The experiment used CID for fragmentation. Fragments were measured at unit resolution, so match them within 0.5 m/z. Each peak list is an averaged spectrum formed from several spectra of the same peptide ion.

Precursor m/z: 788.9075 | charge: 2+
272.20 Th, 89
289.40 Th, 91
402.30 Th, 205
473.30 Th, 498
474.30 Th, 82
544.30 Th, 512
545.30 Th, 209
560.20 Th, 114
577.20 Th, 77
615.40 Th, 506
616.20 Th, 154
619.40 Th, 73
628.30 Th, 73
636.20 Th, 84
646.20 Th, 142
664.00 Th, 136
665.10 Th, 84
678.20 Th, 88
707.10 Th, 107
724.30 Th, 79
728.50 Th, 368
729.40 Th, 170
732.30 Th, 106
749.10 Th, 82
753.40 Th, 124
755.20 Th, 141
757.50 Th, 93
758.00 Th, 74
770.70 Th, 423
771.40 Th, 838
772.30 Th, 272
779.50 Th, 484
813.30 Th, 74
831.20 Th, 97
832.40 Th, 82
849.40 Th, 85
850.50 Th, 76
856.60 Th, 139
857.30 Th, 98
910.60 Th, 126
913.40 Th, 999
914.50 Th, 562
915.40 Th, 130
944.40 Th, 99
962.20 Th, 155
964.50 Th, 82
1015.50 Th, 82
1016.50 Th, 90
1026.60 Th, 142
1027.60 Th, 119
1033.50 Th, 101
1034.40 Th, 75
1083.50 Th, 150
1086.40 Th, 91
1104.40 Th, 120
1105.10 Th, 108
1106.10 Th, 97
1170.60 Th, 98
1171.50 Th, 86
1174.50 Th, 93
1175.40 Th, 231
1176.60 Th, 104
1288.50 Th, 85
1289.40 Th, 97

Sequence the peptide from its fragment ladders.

The precursor ion at m/z 788.9075 carries charge 2+, so its neutral mass is 1575.800 Da.

y-ion ladder, read starting at the C-terminus, from H2O plus a proton (19.018):
y2 289.40: +270.38 = perhaps N + R (order unknown)
y3 402.30: +112.90 = L/I
y4 473.30: +71.00 = A
y5 544.30: +71.00 = A
y6 615.40: +71.10 = A
y7 728.50: +113.10 = L/I
y8 856.60: +128.10 = K/Q
y9 913.40: +56.80 = G
y10 1026.60: +113.20 = L/I
y11 1083.50: +56.90 = G
y12 1170.60: +87.10 = S
Intact peptide (MH+) less the final y ion: 406.21 = an unread stretch

The b ions, taken from the N-terminus, build up from a proton (1.007):
b(n) 849.40: +848.39 = an unread stretch
b(n) 1033.50: +184.10 = perhaps A + L/I, or P + S (order unknown)
b(n) 1104.40: +70.90 = A
b(n) 1175.40: +71.00 = A
b(n) 1288.50: +113.10 = L/I
Subtracting water and the last b ion from MH+: 270.30 = perhaps N + R (order unknown)

What the steps support is <406.21>SGLG(K/Q)LAAAL<270.38>; they leave the rest open. L stands for leucine or isoleucine, which have the same mass.

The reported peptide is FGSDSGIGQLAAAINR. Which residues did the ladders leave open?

The gap of 406.21 is FGSD, calculated 406.149.
The gap of 270.38 is NR, calculated 270.144.
The peptide's calculated mass is 1575.801 Da.

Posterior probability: 99%
Labelled peaks: y2-NH3 at 272.20, y2 at 289.40, y3 at 402.30, y4 at 473.30, y4 M+1 at 474.30, y5 at 544.30, y5 M+1 at 545.30, y6 at 615.40, a7 at 636.20, b7-H2O at 646.20, y7 at 728.50, y7 M+1 at 729.40, parent-H2O++ at 779.50, b9 at 849.40, y8 at 856.60, y9 at 913.40, y9 M+1 at 914.50, b10-H2O at 944.40, b11-H2O at 1015.50, b11-NH3 at 1016.50, y10 at 1026.60, b11 at 1033.50, b11 M+1 at 1034.40, y11 at 1083.50, b12-H2O at 1086.40, b12 at 1104.40, y12 at 1170.60, y12 M+1 at 1171.50, b13 at 1175.40, b13 M+1 at 1176.60, b14 at 1288.50